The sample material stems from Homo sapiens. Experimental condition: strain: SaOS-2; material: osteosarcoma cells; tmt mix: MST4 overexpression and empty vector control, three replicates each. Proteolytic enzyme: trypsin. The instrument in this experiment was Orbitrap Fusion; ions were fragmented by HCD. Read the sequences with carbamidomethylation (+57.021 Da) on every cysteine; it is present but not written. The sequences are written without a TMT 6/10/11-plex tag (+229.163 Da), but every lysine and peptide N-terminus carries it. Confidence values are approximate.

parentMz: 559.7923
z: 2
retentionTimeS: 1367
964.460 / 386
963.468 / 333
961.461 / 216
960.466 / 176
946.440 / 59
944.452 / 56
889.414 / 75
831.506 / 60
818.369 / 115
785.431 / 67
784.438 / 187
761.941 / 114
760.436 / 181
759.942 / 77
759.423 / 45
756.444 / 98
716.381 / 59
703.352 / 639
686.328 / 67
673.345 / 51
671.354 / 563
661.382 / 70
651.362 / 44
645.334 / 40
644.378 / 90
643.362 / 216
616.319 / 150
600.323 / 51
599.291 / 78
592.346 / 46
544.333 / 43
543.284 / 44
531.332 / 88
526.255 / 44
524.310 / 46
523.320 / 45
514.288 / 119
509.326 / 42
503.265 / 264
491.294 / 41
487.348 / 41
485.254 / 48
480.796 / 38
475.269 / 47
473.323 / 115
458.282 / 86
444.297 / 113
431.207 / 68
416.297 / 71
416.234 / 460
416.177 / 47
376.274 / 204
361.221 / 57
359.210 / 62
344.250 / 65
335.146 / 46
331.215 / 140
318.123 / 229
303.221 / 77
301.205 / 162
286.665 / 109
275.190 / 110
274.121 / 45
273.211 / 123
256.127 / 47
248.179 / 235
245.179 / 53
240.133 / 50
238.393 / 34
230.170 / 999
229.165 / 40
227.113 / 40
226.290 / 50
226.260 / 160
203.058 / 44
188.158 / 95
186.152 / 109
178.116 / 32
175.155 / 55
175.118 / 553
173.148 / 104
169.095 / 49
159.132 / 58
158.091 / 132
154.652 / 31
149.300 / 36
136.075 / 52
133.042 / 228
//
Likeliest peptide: ADSPALCR
Confidence in the match: firm
Modified residues: only the fixed ones
Explained intensity: 51%
Cleavages seen: 7 of 7
Source protein: Sphingomyelin phosphodiesterase (SMPD1, P17405)
Residues: 603-610
Protein's organism: Homo sapiens
Precursor neutral mass: 1117.570 Da
Assigned peaks:
- 133.042: immonium C(cam)
- 158.091: y1-NH3
- 175.118: y1
- 230.170: tag ion
- 256.127: internal SPA
- 273.211: a1
- 301.205: b1
- 318.123: y2-NH3
- 335.146: y2
- 416.234: b2
- 431.207: y3-NH3
- 475.269: a3
- 485.254: b3-H2O
- 503.265: b3
- 599.291: y5-NH3
- 600.323: b4
- 616.319: y5
- 643.362: a5
- 671.354: b5
- 686.328: y6-NH3
- 703.352: y6
- 756.444: a6
- 784.438: b6
- 818.369: y7
- 944.452: b7